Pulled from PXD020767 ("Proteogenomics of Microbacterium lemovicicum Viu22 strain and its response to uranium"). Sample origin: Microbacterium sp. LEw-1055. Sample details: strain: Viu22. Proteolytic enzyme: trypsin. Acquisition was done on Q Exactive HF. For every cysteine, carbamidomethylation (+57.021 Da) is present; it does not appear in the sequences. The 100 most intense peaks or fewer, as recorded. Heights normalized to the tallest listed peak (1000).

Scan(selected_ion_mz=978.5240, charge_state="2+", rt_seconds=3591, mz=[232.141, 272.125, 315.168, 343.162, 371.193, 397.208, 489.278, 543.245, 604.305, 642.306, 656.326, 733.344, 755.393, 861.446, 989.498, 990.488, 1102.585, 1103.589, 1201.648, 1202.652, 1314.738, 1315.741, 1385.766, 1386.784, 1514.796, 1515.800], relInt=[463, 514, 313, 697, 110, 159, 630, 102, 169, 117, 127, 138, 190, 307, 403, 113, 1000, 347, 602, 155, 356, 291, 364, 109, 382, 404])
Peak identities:
232.141 y2
489.278 y4
604.305 y5
733.344 y6
861.446 y7
989.498 y8
1102.585 y9
1201.648 y10
1314.738 y11
1385.766 y12
1514.796 y13
272.125 b3
343.162 b4
642.306 b7
755.393 b8
315.168 a4
371.193 internal AVEA
1103.589 y9 isotope
1202.652 y10 isotope
1315.741 y11 isotope
1515.800 y13 isotope
Hits:
- VGDAVEALVLQKEDKEGR	0.99
Modified residues: none
Chemical formula: C83H142N24O30
Monoisotopic mass: 1955.0324 Da
Precursor error: +0.6 ppm
Cleavages seen: 13 of 17
Residues the ladder does not order: V1-D3, K15-E16, G17-R18